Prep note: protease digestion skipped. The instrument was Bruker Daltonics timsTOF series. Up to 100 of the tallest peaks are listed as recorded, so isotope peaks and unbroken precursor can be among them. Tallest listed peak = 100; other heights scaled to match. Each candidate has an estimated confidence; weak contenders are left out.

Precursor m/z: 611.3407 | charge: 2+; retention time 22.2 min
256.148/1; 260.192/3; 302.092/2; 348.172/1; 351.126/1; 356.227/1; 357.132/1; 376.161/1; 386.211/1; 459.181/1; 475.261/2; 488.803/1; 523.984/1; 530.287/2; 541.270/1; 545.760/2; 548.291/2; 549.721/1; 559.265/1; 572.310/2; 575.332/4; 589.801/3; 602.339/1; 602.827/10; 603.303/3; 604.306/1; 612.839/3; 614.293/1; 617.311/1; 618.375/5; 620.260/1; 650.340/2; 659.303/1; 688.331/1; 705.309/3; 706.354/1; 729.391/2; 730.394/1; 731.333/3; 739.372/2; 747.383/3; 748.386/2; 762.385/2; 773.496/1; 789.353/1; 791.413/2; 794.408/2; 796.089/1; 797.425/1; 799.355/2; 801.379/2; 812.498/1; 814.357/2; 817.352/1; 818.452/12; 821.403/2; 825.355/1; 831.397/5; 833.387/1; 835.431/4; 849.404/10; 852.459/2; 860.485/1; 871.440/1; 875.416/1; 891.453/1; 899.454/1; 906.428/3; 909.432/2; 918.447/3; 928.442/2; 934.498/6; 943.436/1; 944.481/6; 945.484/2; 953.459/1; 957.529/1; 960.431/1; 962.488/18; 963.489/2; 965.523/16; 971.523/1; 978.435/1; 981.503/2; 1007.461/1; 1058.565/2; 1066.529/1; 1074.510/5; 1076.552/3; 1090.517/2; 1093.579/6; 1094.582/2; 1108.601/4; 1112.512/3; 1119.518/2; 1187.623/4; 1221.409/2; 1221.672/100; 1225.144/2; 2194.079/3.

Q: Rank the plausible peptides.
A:
  KQFAEGSTLKL (prob. 99%)

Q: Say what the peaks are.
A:
260.192 y2
386.211 b3-H2O
475.261 b4
602.339 p-H2O++
602.827 p-NH3++
618.375 y6
731.333 b7-NH3
818.452 y8
821.403 a8
831.397 b8-H2O
849.404 b8
934.498 a9
944.481 b9-H2O
945.484 b9-H2O isotope
962.488 b9
963.489 b9 isotope
965.523 y9
1076.552 y10-NH3
1093.579 y10
1094.582 y10 isotope
1221.672 p

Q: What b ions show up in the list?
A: b4, b8 and b9.

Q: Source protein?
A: Protein unc-45 homolog A (UNC45A, Q9H3U1), residues 516 to 526.

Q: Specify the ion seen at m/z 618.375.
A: The ion y6 accounts for m/z 618.375: the last 6 residues (GSTLKL), charge 1+.

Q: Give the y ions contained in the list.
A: y2, y6, y8, y9 and y10.